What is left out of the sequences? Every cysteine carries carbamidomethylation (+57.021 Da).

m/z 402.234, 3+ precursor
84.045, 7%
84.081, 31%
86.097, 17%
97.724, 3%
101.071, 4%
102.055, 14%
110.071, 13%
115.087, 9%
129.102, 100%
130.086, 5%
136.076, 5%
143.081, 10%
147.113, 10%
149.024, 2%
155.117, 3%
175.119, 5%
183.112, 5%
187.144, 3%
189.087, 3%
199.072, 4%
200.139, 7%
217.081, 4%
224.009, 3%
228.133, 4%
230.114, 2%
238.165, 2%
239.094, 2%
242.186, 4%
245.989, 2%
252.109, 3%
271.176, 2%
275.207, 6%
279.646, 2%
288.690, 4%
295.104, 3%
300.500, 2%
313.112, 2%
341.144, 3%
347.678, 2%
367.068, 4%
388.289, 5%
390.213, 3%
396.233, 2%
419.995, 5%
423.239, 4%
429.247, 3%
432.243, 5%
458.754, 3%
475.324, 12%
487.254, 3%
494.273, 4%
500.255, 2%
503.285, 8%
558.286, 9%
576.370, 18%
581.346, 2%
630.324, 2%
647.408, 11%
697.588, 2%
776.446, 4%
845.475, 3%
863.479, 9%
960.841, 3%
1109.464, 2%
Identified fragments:
- 147.11: y1 +K
- 275.21: y2 +K
- 388.29: y3 +L
- 475.32: y4 +S
- 238.17: y4(2+)
- 576.37: y5 +T
- 288.69: y5(2+)
- 647.41: y6 +A
- 776.45: y7 +E
- 863.48: y8 +S
- 432.24: y8(2+)
- 503.29: y10(2+) +AA
- 200.14: b2 +AK
- 271.18: b3 +A
- 429.25: b5 +AS
- 558.29: b6 +E
- 279.65: b6(2+)
- 129.10: y1-H2O
- 130.09: y1-NH3
- 845.48: y8-H2O
- 423.24: y8-H2O(2+)
- 458.75: y9-H2O(2+)
- 494.27: y10-H2O(2+)
- 183.11: b2-NH3
- 396.23: p-H2O(3+)
- 230.11: int. AAS
- 84.05: imm E-H2O
- 84.08: imm K-NH3
- 86.10: imm L/I
- 102.06: imm E
Putative peptide: AKAASEATSLKK
ID confidence: very high, 99%
Modifications: none; Precursor neutral mass: 1203.680 Da; Residues the ladder does not order: A1-K2

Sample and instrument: The biological material was derived from Arabidopsis thaliana. The proteins were cleaved with trypsin.